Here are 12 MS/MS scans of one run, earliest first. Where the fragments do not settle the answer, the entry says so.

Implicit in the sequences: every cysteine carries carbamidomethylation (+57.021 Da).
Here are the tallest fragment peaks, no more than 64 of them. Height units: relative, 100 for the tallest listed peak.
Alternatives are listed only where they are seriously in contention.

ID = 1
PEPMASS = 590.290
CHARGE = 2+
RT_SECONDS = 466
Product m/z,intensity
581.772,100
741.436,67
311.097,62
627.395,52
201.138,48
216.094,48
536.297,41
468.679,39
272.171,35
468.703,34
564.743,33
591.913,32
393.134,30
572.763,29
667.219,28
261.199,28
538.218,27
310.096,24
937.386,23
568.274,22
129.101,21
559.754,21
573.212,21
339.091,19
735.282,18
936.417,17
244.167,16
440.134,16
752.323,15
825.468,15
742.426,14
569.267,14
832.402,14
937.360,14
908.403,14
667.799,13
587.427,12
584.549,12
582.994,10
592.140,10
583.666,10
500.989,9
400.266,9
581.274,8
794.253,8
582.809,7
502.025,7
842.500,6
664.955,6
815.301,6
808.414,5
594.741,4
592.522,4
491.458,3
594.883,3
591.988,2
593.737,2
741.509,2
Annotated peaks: nothing assigned
Match: unidentified

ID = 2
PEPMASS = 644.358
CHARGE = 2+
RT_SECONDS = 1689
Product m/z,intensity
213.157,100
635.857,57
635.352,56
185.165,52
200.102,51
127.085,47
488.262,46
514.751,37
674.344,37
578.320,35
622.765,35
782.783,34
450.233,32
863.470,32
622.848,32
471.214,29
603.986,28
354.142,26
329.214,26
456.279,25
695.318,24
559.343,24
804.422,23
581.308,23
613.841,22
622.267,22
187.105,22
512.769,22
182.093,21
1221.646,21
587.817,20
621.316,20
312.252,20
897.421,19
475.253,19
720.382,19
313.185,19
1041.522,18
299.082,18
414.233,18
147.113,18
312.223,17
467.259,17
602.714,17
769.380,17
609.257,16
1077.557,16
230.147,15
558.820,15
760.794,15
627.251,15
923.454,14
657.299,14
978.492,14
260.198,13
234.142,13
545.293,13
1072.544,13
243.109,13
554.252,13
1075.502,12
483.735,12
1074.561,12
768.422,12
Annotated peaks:
y1 +K 147.113
y2 +L 260.198
y5 +GEI 559.343
y7 +NM 804.422
y8(2+) +K[Carbamyl] 488.262
b2 +QA 200.102
b3 +L 313.185
b2-H2O 182.093
b4-NH3 467.259
b5-NH3 581.308
b7-NH3 769.380
b8-H2O 897.421
precursor-H2O(2+) 635.352
precursor-NH3(2+) 635.857
Match: QALK[Carbamyl]NMGEILK
Assignment confidence: 0.90
Other possibilities: -
Modified residues: carbamylation on K4
Molecular formula: C55H98N16O17S
Intensity explained: 26%
Bond coverage: 6 of 10

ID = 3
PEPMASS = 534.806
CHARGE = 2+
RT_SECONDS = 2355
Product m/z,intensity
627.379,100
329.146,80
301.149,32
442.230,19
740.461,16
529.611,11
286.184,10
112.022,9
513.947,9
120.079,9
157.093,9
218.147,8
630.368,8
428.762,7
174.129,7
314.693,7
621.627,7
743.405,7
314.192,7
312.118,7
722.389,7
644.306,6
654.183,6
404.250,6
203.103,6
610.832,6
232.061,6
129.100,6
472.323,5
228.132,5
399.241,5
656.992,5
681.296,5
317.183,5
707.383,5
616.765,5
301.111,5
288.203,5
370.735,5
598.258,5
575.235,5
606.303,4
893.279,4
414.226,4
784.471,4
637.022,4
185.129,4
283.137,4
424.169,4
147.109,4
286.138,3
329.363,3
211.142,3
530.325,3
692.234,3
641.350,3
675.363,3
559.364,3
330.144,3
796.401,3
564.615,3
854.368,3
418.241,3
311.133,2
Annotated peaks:
y2 +IR 288.203
y4 +LE 530.325
y5 +P 627.379
y5(2+) 314.192
y6 +I 740.461
y6(2+) 370.735
b3 +[Carbamyl]-DGL 329.146
b4 +I 442.230
y3-H2O 399.241
b3-H2O 311.133
a3 301.149
int(IP) 211.142
Match: [Carbamyl]-DGLIPLEIR
Assignment confidence: 0.70
Other possibilities: -

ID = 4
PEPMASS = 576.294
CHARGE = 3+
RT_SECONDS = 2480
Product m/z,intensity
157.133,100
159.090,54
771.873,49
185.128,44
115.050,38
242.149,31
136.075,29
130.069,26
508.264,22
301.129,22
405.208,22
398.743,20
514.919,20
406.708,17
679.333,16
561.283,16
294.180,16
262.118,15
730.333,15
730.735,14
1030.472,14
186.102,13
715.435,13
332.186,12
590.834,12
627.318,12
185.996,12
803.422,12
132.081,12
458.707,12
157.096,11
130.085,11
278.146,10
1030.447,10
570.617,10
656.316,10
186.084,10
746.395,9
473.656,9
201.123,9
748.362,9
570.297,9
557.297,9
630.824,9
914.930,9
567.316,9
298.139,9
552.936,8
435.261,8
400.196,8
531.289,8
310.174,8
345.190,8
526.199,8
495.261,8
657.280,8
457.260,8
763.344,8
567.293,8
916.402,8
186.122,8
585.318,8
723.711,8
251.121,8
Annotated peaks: nothing assigned
Match: not identified

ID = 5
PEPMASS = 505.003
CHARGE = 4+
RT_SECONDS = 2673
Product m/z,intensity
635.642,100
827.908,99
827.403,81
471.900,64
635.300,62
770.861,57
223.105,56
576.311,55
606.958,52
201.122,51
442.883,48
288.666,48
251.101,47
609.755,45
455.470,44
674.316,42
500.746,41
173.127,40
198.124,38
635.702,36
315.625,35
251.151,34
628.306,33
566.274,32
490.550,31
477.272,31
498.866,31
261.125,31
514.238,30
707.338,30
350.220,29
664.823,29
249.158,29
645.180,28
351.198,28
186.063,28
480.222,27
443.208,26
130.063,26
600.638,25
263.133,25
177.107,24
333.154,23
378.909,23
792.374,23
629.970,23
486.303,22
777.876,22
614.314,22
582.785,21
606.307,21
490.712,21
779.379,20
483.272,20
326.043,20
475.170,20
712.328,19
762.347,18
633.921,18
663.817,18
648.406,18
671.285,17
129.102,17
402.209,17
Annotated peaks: nothing assigned
Match: not identified

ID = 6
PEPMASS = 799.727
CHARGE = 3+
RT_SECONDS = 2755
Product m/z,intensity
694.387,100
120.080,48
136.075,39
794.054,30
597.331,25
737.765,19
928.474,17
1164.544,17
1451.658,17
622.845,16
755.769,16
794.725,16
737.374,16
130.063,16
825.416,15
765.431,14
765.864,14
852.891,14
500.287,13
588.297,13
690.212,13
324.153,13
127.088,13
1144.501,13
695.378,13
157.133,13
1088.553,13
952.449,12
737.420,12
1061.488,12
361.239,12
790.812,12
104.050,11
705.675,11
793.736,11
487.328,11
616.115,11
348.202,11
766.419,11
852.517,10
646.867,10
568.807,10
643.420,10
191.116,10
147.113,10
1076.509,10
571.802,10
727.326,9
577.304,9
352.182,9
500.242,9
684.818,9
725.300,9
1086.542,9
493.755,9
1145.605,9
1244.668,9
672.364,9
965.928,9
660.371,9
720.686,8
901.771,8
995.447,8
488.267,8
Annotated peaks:
y4 500.287
y5 +P 597.331
y6 +P 694.387
y7 +A 765.431
y8 +Y 928.474
y10 +GT 1086.542
b11 1164.544
b13(2+) +FG 684.818
b14-H2O 1451.658
precursor-H2O(3+) 793.736
precursor-NH3(3+) 794.054
int(PPE) 324.153
immonium M 104.050
immonium F 120.080
immonium Y 136.075
Match: LN[Ammonia-loss]DGHFMPVLGFGTYAPPEVPR
Assignment confidence: 0.30
Other possibilities: -

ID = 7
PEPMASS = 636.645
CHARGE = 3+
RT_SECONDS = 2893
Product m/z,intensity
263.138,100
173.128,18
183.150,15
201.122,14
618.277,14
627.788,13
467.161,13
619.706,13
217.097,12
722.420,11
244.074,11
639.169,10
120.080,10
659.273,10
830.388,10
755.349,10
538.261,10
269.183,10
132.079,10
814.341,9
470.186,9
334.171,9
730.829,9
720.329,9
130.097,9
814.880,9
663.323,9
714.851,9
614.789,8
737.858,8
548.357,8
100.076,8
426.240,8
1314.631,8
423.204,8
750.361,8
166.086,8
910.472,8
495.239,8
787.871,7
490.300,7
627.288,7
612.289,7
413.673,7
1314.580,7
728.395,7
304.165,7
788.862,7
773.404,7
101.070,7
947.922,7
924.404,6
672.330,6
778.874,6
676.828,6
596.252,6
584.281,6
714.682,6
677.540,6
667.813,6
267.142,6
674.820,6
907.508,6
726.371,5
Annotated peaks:
y1 +F 166.086
y2 +P 263.138
y3 +A 334.171
y5 +FG 538.261
b2 +TV 201.122
b9 924.404
b15(2+) 787.871
y15-H2O(2+) 788.862
b12-H2O(2+) 627.288
b13-H2O(2+) 676.828
b14-H2O(2+) 750.361
b15-H2O(2+) 778.874
a2 173.128
int(VFG) 304.165
immonium F 120.080
Match: TVIGDHGDELFSVFGAPF
Assignment confidence: 0.85
Other possibilities: -
Modified residues: none
Molecular formula: C89H126N20O27
Intensity explained: 35%
Bond coverage: 6 of 17

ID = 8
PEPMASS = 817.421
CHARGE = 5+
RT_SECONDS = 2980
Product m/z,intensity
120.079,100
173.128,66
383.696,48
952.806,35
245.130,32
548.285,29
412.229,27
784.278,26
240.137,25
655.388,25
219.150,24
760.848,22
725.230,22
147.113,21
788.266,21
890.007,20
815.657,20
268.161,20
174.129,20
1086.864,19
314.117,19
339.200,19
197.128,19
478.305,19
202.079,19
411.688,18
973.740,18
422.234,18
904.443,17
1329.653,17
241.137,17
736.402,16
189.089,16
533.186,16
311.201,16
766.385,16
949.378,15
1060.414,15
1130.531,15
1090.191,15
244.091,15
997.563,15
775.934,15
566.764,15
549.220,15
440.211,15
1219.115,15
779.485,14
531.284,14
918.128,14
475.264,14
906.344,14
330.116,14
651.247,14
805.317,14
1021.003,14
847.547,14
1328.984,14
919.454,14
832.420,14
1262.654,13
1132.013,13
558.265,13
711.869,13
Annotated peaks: nothing assigned
Match: unassigned

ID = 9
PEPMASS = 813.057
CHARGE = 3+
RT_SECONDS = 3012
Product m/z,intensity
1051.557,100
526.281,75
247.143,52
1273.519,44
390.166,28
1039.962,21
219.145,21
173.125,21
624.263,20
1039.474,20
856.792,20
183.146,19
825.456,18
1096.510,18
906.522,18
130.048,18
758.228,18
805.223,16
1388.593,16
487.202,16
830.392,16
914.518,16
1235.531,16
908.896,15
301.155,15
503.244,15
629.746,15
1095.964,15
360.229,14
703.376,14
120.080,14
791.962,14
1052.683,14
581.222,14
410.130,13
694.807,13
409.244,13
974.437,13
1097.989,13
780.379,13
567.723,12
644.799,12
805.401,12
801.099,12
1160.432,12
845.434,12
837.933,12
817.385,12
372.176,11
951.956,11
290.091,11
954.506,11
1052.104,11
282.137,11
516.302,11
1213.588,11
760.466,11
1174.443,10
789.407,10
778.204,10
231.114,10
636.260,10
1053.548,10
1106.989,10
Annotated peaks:
y6 825.456
y7 +E 954.506
y8 +P 1051.557
y8(2+) 526.281
y16(2+) 1039.474
b2 +VF 247.143
b3 +I 360.229
b9 1160.432
b10 +L 1273.519
a2 219.145
int(EEL) 372.176
int(PEY) 390.166
immonium F 120.080
Match: VFIMDNCEELIPEYLNFIR, carrying a sodium ion in place of a proton (+21.982 Da) at an undetermined site
Assignment confidence: 0.40
Other possibilities: -

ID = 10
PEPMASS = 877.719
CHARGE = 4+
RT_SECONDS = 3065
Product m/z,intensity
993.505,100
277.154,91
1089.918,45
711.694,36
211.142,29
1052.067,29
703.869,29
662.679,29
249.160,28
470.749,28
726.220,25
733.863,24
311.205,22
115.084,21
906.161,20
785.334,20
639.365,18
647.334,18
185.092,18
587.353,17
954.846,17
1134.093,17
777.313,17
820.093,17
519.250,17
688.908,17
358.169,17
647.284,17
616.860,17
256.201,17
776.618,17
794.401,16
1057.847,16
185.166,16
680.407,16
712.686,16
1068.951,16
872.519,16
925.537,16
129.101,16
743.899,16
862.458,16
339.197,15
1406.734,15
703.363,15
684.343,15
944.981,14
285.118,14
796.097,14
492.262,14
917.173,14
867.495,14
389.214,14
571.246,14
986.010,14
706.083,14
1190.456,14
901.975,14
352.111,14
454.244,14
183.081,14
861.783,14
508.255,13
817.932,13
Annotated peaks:
y8(2+) 470.749
y18(2+) 1052.067
b2 +YI 277.154
b5 +LEQ 647.334
b6 +F 794.401
y1-H2O 129.101
a2 249.160
Match: YILEQFLQQELLIN[Deamidated]ITEHELVPEHVVMTK
Assignment confidence: 0.15
Other possibilities: YILEQFLQQELLINITEHELVPEHVVMTK with an M+1 precursor (prob. 0.10)

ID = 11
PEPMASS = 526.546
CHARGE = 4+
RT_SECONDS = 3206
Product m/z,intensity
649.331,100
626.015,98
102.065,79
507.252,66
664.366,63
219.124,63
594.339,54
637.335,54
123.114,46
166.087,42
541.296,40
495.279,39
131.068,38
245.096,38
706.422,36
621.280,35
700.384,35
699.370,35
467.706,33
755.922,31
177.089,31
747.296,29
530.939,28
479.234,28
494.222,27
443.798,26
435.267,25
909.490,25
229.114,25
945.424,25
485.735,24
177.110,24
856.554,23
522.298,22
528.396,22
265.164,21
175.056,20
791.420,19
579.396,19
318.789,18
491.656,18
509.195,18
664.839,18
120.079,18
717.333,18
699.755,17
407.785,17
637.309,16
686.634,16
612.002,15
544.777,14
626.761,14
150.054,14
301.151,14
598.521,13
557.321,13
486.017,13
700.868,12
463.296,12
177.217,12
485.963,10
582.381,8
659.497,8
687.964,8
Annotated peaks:
y3 +FLR 435.267
y4 +S 522.298
y6 +LA 706.422
b2 +ID 229.114
b10(2+) 544.777
b13(2+) +VPI 699.370
b14(2+) +L 755.922
b15(2+) +A 791.420
b9-H2O(2+) 507.252
immonium F 120.079
Match: IDLRPVLGEGVPILASFLR, carrying a calcium ion in place of two protons (+37.947 Da) at an undetermined site
Assignment confidence: 0.40
Other possibilities: -

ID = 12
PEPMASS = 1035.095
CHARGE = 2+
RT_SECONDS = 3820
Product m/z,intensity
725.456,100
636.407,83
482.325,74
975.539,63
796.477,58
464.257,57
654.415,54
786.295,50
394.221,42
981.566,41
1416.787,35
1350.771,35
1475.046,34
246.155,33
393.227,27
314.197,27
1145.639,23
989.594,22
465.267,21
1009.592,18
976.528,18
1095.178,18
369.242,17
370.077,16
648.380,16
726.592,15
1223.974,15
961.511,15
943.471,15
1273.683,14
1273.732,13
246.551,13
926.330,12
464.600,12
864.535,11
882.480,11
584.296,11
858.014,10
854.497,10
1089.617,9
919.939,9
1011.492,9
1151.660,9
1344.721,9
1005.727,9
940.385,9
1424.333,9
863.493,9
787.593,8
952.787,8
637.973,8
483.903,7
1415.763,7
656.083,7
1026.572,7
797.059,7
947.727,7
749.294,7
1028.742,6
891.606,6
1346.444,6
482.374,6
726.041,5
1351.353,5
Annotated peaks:
y2 +AR 246.155
y3 +F 393.227
y4 +A 464.257
y6 +AL 648.380
y10 975.539
y12 +GI 1145.639
y13 +Q 1273.683
y14 +A 1344.721
y15 +A 1415.763
b3 +[Carbamyl]-VII 369.242
b4 +L 482.325
b6 +TA 654.415
b7 +A 725.456
b8 +A 796.477
b10 +QG 981.566
b12 +IG 1151.660
b14 +QA 1350.771
b6-H2O 636.407
precursor-NH3(2+) 1026.572
Match: [Carbamyl]-VIILTAAAQGIGQAAALAFAR
Assignment confidence: 0.90
Other possibilities: -
Modified residues: carbamylation on the N-terminus
Molecular formula: C93H157N27O26
Intensity explained: 54%
Bond coverage: 14 of 20

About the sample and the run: Biological source: Homo sapiens. Proteomic effects of CRISPR/Cas9-mediated POR knockdown in the human hepatic cell line HepaRG were studied. Two independent POR knockdown lines were compared with a vector control line using label-free LC-MS/MS, with three biological replicates each. The sample: strain: HepaRG; material: differentiated HepaRG cells; genotype: vector control. For digestion, trypsin was used. For these measurements the instrument was 6550 iFunnel Q-TOF LC/MS.